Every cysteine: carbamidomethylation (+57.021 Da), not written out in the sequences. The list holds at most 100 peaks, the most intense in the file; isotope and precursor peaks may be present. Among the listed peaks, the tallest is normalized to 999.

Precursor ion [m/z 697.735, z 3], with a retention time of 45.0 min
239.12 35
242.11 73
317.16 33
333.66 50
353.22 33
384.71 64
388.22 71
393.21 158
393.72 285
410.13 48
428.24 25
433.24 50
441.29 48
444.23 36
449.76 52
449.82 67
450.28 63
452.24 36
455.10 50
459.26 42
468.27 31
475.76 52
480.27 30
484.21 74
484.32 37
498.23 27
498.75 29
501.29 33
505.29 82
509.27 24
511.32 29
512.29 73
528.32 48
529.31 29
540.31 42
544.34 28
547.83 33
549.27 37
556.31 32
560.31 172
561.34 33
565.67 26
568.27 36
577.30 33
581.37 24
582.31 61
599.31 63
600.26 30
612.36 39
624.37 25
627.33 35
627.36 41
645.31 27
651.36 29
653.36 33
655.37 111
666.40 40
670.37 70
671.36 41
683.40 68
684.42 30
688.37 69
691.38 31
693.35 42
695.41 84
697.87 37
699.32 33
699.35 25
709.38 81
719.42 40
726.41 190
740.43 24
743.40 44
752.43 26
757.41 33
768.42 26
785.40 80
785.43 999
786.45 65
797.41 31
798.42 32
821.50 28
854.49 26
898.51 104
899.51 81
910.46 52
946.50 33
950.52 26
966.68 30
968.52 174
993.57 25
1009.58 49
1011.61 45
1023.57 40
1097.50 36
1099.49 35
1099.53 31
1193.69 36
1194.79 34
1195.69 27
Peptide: AVLSQGVAPSGILIPQTAVNR (0.90)
Elemental formula: C92H159N27O28; Monoisotopic mass: 2090.1848 Da; Intensity explained: 42%; Protein's organism: Caulobacter vibrioides
Peak annotations:
353.22,b4-H2O
384.71,y7-NH3^2+
388.22,y3
393.21,y7^2+
449.76,y8^2+
459.26,y4
556.31,b6
560.31,y5
655.37,b7
670.37,y6-H2O
671.36,y6-NH3
683.40,y13^2+
688.37,y6
709.38,b8-NH3
726.41,b8
785.43,y7
898.51,y8
899.51,y8 13C
993.57,y9-H2O
1011.61,y9
1193.69,b13

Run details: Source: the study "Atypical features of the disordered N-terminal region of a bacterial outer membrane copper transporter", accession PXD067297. The sample analysed here came from Caulobacter vibrioides NA1000. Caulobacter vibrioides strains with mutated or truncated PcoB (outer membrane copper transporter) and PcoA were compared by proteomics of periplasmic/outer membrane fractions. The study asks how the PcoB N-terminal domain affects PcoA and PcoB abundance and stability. Sample details: strain: NA1000; medium: PYE. Digestion enzyme: trypsin. Instrument for these spectra: timsTOF Pro.